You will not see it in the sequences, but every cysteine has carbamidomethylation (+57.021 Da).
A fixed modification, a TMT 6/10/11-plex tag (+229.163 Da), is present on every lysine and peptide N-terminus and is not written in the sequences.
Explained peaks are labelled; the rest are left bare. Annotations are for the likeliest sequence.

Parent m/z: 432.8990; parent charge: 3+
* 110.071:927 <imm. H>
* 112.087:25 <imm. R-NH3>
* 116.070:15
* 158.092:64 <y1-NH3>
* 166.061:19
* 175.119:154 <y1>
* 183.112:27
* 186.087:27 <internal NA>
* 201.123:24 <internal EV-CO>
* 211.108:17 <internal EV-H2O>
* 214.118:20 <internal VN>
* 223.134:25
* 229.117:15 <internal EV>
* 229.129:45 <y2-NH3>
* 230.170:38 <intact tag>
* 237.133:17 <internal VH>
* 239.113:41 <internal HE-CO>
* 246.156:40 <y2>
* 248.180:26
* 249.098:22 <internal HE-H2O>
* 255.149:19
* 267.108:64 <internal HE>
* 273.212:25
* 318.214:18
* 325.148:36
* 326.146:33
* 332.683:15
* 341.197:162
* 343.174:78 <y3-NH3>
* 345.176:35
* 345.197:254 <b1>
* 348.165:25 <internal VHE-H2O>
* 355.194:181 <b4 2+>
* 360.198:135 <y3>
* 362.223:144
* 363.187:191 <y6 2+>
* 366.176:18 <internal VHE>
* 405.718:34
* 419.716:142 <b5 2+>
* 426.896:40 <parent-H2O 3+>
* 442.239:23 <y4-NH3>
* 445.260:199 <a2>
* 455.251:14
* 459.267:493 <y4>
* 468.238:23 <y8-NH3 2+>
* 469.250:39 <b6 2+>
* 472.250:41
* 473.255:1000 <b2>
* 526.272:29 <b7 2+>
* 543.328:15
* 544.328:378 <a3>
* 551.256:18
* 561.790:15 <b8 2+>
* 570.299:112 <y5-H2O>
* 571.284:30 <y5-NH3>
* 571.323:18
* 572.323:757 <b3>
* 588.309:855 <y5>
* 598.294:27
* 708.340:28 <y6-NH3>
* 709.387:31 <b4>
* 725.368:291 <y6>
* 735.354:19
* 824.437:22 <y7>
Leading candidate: DQVHEVNAR
Estimated confidence: secure, 99%
Could also be: none
Formula: C51[13C]4H90N17[15N]O18; Precursor mass error: -2.6 ppm; Matched intensity: 90%; Cleavages seen: 8 of 8; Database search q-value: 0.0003; From protein: V-type proton ATPase subunit a (CTHT_0006730, G0RYH7); Taxon: Chaetomium thermophilum; Neutral mass: 1295.675 Da; Order not shown by the fragments: none

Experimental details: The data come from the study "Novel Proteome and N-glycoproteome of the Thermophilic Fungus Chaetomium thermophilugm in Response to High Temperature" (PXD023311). The sample material stems from Thermochaetoides thermophila. Sample details: strain: CGMCC 3.17990; material: mycelium; medium: CCM medium; time: 3 days growth; temperature: 30, 50 and 55 °C mixed in one TMT set; fraction: 1. Peptides were produced with trypsin as the protease. Spectra were acquired by HCD fragmentation; the instrument was Q Exactive Plus.